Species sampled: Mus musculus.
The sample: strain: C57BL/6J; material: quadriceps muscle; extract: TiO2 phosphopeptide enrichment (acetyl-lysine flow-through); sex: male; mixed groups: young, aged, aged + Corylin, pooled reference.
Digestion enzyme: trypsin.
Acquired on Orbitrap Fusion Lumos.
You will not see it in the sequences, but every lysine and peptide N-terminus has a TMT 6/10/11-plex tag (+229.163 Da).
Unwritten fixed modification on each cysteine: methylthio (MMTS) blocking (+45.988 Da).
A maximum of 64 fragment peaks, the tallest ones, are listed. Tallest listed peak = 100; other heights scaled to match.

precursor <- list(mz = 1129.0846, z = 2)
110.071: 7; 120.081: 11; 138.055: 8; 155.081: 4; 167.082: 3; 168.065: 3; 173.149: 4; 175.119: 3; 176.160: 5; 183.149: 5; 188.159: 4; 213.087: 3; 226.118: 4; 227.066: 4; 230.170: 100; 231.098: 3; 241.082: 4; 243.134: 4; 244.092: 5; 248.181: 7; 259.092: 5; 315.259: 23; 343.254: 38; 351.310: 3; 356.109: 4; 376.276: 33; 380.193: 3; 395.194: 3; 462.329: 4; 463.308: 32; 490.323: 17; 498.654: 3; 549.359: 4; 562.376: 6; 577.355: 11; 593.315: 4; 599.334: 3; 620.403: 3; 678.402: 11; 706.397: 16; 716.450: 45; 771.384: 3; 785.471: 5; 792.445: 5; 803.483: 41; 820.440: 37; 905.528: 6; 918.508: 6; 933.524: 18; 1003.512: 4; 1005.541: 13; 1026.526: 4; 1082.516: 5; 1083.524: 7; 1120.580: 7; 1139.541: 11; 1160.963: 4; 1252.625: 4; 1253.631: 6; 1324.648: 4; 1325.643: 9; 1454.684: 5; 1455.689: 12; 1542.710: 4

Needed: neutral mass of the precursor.
The calculation (m/z − 1.00728) × 2 returns 2256.155 Da.

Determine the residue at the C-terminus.
Residue: lysine (K).

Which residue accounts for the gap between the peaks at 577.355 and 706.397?
The gap amounts to 129.042; the matching residue is glutamate (E) at residue mass 129.043.

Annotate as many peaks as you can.
120.081,imm. F
155.081,int PG
230.170,intact tag
244.092,int EN
315.259,a1+
343.254,b1+
376.276,y1+
462.329,a2+
463.308,y2+
490.323,b2+
549.359,a3+
562.376,y3+
577.355,b3+
678.402,a4+
706.397,b4+
716.450,y5+
785.471,y6-H2O+
792.445,a5+
803.483,y6+
820.440,b5+
905.528,a6+
918.508,y7+
933.524,b6+
1005.541,y8+
1082.516,b7+
1083.524,b7+ isotope
1120.580,precursor-NH3++
1139.541,b8+
1252.625,b9+
1324.648,y11+
1454.684,b11+

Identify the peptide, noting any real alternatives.
IFSENICGLSDSPGVSK 99%

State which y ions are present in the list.
y1, y2, y3, y5, y6, y7, y8 and y11.

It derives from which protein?
Myosin-binding protein C, fast-type (Mybpc2, Q5XKE0), residues 1001 to 1017.

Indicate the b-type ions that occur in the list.
b1, b2, b3, b4, b5, b6, b7, b8, b9 and b11.